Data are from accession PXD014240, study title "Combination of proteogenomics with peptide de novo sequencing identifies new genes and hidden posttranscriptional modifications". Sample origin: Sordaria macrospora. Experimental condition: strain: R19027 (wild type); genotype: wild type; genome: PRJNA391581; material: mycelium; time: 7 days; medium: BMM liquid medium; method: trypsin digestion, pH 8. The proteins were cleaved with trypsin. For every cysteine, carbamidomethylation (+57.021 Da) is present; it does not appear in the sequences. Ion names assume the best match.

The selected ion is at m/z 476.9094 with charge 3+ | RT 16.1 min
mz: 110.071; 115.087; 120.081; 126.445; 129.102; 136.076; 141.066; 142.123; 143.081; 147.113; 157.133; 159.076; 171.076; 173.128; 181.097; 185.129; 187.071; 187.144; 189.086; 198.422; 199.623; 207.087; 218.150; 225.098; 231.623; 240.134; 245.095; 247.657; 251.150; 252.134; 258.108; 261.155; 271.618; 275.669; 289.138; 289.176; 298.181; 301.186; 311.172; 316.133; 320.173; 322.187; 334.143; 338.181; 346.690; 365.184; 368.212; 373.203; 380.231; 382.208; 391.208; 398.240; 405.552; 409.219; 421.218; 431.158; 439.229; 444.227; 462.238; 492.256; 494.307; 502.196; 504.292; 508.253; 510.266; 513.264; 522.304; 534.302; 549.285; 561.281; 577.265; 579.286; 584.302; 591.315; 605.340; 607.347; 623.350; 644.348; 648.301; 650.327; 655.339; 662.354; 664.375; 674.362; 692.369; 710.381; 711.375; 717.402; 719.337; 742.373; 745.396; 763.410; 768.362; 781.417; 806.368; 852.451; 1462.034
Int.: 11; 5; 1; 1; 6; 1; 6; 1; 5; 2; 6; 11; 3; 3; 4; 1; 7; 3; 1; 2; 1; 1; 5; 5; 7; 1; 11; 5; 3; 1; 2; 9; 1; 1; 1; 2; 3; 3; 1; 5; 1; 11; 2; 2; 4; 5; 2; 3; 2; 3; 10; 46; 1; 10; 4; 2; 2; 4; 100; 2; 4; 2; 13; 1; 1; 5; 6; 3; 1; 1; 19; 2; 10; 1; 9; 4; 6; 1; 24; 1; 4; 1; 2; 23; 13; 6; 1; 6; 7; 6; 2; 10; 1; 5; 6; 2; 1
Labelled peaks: y4 = 462.238 | y4-64 = 398.240 | y6 = 648.301 | y5 = 577.265 | b7-18 = 692.369 | b5-18 = 504.292 | int SA = 159.076 | Imm-H = 110.071 | int PM(+15.99) = 245.095 | b3 = 322.187 | y6-64 = 584.302 | b4 = 409.219 | b8^2 = 391.208 | b8-18 = 763.410 | b6-18 = 605.340 | y7 = 719.337 | y4^2 = 231.623 | int AD = 187.071 | b5 = 522.304 | b6 = 623.350 | a2 = 157.133 | b7 = 710.381 | y8-64 = 742.373 | int SA-18 = 141.066 | y8 = 806.368 | y1-18 = 129.102 | int AA = 143.081 | y5-64 = 513.264 | y3 = 365.184 | int AA-28 = 115.087 | y2 = 218.150 | int HS = 225.098 | b8 = 781.417 | int PM(+15.99)A = 316.133 | a5 = 494.307 | b7-18^2 = 346.690 | y4-18 = 444.227 | y7-64 = 655.339 | y3-64 = 301.186 | int TS-18 = 171.076 | b8-18^2 = 382.208 | int LH = 251.150 | y1 = 147.113 | int AAD = 258.108 | int LHS = 338.181 | b9 = 852.451 | int ADPM(+15.99) = 431.158 | int HSIT = 439.229 | int LHS-18 = 320.173 | y5^2 = 289.138 | b2 = 185.129 | y4-64^2 = 199.623 | int HS-18 = 207.087 | int TS = 189.086
Peptide: ALHSITSAADPM(+15.99)AK (0.99)
Mods: oxidation on M12
Monoisotopic mass: 1427.7079 Da
Precursor mass error: -1.0 ppm
Share of listed intensity explained: 80%
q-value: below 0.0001
Taxon: Sordaria macrospora
Precursor neutral mass: 1427.706 Da
Residues whose order the peaks leave open: A1-L2